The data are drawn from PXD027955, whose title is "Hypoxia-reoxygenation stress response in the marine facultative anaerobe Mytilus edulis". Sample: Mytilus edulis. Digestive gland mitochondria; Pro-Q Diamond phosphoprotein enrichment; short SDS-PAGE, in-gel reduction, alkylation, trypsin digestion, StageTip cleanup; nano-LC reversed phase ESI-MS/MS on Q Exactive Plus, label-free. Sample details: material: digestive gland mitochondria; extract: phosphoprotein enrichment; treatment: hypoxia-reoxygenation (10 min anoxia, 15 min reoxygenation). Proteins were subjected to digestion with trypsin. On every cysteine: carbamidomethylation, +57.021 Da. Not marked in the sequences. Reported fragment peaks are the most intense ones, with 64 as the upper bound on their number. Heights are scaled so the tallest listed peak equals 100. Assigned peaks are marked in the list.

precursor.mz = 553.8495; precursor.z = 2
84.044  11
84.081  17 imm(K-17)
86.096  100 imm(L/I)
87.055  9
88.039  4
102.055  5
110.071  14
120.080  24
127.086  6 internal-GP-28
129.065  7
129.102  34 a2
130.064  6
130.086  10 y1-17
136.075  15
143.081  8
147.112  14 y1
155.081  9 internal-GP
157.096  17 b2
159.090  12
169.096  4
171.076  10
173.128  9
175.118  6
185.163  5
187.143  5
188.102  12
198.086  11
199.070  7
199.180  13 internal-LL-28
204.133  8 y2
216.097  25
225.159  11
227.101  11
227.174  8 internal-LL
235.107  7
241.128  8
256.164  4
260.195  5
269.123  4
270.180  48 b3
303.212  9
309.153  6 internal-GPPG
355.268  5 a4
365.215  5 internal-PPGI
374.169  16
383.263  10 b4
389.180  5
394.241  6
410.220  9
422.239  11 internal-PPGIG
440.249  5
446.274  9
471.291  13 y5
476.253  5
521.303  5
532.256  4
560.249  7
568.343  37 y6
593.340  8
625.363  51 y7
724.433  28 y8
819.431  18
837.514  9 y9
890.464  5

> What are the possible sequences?
GVLLVGPPGIGK
Confidence: very strong, 99%
Runners-up: none found

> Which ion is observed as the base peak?
What appears at m/z 86.096 is imm(L/I), namely the immonium ion of leucine or isoleucine.

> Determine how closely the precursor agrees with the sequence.
Against the calculated m/z of 553.8502, the error is -1.3 ppm.

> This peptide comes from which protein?
YME1 (MEDL_1413, A0A8S3PPS5), residues 326 to 337.

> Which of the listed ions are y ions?
y1, y2, y5, y6, y7, y8 and y9.